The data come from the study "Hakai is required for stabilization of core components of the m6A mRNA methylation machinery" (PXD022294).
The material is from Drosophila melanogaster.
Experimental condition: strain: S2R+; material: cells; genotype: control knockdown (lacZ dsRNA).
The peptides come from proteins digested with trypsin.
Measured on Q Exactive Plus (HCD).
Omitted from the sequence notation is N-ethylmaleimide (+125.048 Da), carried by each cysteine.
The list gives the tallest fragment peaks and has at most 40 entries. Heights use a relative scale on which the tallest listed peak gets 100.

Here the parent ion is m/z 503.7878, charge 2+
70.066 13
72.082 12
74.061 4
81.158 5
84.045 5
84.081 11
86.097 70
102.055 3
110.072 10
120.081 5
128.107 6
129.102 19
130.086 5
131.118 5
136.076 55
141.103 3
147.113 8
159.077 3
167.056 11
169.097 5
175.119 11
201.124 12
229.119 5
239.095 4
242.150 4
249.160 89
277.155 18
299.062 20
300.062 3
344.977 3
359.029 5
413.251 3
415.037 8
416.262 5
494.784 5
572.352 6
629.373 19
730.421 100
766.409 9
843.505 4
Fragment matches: 730.421: y7; 249.160: a2; 86.097: immonium L/I; 136.076: immonium Y; 629.373: y6; 277.155: b2; 72.082: immonium V; 175.119: y1; 572.352: y5; 494.784: precursor-H2O++; 416.262: y3; 84.045: immonium Q-NH3; 843.505: y8; 242.150: internal-LQ; 74.061: immonium T; 159.077: internal-TG; 413.251: y8-H2O++
Candidates:
1) YITGGVLQR | 99%
Mods: none; Molecular formula: C45H75N13O13; Calculated monoisotopic mass: 1005.5607 Da; Precursor error: +0.3 ppm; Share of listed intensity explained: 70%; Protein: Spermathreecae, isoform F (sp3, Q0KI33); Position in protein: 825-833; Species: Drosophila melanogaster; Observed mass: 1005.561 Da; Stretches of unproven order: G5-V6, L7-Q8